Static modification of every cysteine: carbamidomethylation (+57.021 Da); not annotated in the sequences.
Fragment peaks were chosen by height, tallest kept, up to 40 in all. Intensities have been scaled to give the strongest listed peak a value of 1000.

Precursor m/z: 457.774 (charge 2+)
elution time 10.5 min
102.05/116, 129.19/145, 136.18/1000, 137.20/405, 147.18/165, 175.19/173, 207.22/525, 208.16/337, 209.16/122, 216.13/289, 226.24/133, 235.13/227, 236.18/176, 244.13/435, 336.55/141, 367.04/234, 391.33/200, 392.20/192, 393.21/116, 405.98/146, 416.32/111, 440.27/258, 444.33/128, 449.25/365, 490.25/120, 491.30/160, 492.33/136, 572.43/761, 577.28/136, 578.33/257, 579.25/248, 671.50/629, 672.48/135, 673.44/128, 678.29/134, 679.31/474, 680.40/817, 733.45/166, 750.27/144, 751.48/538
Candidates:
1. NEVGVLRK: 0.95
Modifications: none
Elemental formula: C39H71N13O12
Source protein: Serine/threonine-protein kinase B-raf (BRAF, P15056)
Residues: 500-507
Measured neutral mass: 913.533 Da
Stretches of unproven order: N1-E2, G4-V5, L6-R7
Matched peaks: 129.19: y1-H2O; 147.18: y1; 216.13: a2; 226.24: b2-H2O; 244.13: b2; 336.55: y6^2; 416.32: y3; 572.43: y5; 671.50: y6; 672.48: y6+i

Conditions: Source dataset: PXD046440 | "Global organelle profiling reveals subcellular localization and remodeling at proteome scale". The study's record names Homo sapiens and Human coronavirus OC43. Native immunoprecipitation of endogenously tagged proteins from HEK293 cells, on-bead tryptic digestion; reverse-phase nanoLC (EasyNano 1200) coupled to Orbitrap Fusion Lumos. Sample conditions: strain: HEK293; material: cells. Proteins were subjected to digestion with trypsin. Fragmentation was carried out by HCD, with Orbitrap Fusion Lumos as the instrument. MS2 resolution: low (0.5 m/z tolerance).